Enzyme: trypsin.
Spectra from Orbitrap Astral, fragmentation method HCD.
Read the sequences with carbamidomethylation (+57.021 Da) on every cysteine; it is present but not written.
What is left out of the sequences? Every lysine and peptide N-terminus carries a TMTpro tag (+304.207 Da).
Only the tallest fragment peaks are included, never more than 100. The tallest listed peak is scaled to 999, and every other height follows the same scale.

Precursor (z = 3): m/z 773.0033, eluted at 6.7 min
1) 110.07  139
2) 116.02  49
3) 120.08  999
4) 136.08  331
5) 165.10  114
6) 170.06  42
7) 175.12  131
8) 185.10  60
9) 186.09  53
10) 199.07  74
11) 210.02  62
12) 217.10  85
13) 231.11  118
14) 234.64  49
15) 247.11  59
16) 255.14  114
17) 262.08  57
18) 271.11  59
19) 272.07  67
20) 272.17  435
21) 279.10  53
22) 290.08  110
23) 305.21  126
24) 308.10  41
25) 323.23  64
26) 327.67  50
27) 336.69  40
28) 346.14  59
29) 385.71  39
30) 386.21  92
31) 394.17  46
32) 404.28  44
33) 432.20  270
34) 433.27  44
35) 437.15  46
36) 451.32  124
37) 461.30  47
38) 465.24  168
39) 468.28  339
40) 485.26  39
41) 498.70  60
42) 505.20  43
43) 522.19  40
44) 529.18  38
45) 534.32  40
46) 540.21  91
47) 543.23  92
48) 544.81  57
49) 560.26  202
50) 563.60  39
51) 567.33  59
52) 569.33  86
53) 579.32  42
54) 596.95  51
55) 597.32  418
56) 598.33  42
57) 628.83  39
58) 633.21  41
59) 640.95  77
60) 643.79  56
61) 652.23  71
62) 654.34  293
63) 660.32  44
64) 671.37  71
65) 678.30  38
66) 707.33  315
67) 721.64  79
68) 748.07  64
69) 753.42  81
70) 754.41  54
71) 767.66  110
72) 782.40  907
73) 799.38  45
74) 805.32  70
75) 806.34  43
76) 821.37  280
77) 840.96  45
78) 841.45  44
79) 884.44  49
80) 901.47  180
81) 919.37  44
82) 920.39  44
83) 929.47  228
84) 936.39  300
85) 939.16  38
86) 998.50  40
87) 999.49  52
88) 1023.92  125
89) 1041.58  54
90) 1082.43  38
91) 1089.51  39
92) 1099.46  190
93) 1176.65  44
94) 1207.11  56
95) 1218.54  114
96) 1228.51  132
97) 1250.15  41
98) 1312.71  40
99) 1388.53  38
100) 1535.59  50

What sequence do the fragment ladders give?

Precursor m/z = 773.0033, charge = 3+, neutral mass = 2315.988 Da.

y series read C-terminus first; origin at water plus a proton (19.018):
y1 175.12: +156.10 = R
y2 272.17: +97.05 = P
y3 432.20: +160.03 = C(+57.02)
y4 560.26: +128.06 = Q
y5 707.33: +147.07 = F
y6 821.37: +114.04 = N
y7 936.39: +115.02 = D
y8 1099.46: +163.07 = Y
y9 1228.51: +129.05 = E
y10 1388.53: +160.02 = C(+57.02)
y11 1535.59: +147.06 = F
Step from the last y ion to MH+: 781.41 = an open gap

b ladder, read from the N-terminal end, beginning with a proton (1.007):
b1 468.28: +467.27 = Y with the terminal +304.21
b2 597.32: +129.04 = E
b3 654.34: +57.02 = G
b4 782.40: +128.06 = Q
b5 929.47: +147.07 = F
b7 1218.54: +289.07 = a gap, perhaps C(+57.02) + E

For the matched peptide, YEGQFCEYDNFQCPR, the calculated mass is 2315.990 Da.

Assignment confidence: 0.99
Annotated peaks: 175.12 = y1 | 272.17 = y2 | 432.20 = y3 | 560.26 = y4 | 707.33 = y5 | 821.37 = y6 | 936.39 = y7 | 1099.46 = y8 | 1228.51 = y9 | 1388.53 = y10 | 1535.59 = y11 | 468.28 = b1 | 597.32 = b2 | 654.34 = b3 | 782.40 = b4 | 929.47 = b5 | 1218.54 = b7 | 255.14 = y2-NH3 | 543.23 = y4-NH3 | 919.37 = y7-NH3 | 1082.43 = y8-NH3 | 569.33 = a2 | 754.41 = a4 | 901.47 = a5 | 186.09 = GQ internal | 262.08 = CE-CO internal | 272.07 = CE-H2O internal | 279.10 = YD internal | 290.08 = CE internal | 308.10 = FC internal | 437.15 = FCE internal | 505.20 = DNFQ internal | 540.21 = YDNF internal | 120.08 = immonium F | 136.08 = immonium Y | 305.21 = tag ion